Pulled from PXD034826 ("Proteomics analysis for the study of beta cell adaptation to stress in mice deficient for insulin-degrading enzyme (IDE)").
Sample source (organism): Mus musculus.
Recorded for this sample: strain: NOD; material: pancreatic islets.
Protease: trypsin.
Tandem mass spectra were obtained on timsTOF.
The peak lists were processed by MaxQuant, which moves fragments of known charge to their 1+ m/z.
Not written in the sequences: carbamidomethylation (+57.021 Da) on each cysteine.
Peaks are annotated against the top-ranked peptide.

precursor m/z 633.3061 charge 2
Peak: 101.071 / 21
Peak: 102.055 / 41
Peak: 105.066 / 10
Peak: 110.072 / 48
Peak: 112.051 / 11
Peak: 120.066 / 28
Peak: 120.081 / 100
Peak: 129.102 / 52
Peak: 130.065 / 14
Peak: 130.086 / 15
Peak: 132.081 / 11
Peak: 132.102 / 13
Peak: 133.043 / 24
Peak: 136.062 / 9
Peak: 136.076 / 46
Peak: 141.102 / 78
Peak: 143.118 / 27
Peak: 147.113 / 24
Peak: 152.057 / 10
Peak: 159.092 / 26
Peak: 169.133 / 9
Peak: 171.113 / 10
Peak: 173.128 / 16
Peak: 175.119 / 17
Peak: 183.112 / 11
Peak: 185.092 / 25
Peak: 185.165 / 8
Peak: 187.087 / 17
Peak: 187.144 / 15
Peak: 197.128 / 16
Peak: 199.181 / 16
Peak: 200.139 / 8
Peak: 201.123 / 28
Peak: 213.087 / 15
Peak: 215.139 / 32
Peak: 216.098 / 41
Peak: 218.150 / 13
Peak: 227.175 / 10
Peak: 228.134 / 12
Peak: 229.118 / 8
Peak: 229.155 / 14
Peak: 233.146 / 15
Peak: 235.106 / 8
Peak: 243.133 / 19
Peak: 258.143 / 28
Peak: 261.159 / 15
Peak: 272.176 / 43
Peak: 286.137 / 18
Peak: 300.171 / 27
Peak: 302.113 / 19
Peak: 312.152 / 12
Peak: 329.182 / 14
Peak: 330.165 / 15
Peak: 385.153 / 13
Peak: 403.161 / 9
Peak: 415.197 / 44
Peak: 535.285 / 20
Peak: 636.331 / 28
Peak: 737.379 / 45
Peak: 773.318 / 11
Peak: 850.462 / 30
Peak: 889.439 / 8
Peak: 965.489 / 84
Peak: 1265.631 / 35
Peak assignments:
- 120.07: y1
- 233.15: y2
- 216.10: b2
- 329.18: b3
- 102.06: y1-H2O
- 215.14: y2-H2O
- 312.15: b3-NH3
- 773.32: b7-H2O
- 101.07: immonium Q
- 133.04: immonium C(cam)
Matches: {"SQLCSQSLEIT": "uncertain"}
Precursor neutral mass: 1264.598 Da